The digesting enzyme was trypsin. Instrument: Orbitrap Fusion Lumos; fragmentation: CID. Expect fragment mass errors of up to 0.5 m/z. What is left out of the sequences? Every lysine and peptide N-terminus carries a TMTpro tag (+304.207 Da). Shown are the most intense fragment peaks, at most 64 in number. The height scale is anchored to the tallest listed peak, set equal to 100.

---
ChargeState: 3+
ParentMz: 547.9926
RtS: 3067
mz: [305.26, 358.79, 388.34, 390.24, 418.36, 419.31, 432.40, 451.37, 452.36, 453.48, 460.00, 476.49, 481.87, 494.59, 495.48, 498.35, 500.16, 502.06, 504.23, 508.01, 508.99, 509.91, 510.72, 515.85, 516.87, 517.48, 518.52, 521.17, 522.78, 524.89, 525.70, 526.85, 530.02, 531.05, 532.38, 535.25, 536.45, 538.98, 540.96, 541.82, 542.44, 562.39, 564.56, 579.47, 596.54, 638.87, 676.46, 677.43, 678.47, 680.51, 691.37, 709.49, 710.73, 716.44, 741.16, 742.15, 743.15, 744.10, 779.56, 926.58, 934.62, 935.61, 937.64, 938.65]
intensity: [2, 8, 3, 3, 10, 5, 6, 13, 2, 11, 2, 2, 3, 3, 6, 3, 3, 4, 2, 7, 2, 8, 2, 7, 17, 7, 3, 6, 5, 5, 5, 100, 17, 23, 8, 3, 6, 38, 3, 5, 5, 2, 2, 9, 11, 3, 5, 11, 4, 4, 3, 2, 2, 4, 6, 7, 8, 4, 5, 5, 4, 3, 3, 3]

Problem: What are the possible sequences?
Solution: VYIVM[Oxidation]HQK - highly likely

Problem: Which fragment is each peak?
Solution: y1 451.37, y2 579.47, y3 716.44, y3++ 358.79, b3 680.51, b4 779.56, b5 926.58, b7++ 596.54, y2-NH3 562.39, y6-NH3++ 530.02, y1 isotope 452.36

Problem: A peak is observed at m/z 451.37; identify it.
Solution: The annotation at m/z 451.37 is y1, which stands for the last residue (K), charge 1+.

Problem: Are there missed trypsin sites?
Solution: Zero.

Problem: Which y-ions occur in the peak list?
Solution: y1, y2 and y3.

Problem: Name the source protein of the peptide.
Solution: Large ribosomal subunit protein uL29 (RpL35-RA, C6SV02), residues 64 to 71 (not unique: other genes encoding it, 1).